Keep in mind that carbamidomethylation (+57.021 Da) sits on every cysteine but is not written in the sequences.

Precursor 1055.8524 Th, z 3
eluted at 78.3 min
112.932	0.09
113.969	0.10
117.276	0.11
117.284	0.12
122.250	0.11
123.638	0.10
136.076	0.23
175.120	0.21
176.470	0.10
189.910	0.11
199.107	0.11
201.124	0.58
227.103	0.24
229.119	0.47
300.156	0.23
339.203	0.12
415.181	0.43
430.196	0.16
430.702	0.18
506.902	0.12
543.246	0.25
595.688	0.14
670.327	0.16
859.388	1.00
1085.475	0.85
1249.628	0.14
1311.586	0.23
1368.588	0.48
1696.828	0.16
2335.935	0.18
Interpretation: DLADLAAYTALKFYLQGPEPEPGQGTEDR - 90%
Modifications: none
Formula: C141H213N35O48
Precursor error: +1.6 ppm
Bond coverage: 8 of 28
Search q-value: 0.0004
Assignments:
859.388 y8
1085.475 y10
201.124 a2
1368.588 y13
229.119 b2
415.181 b4
543.246 y10++
227.103 PE internal
1311.586 y12
136.076 imm. Y
300.156 b3
175.120 y1
430.702 y8++ isotope
430.196 y8++
199.107 PE-CO internal

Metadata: The sample material stems from Homo sapiens. Sample conditions: run type: fraction series; material: kidney cortex biopsy, pooled; fraction: gel slice 01. Proteins were cut into peptides with trypsin. Measured on Q Exactive HF.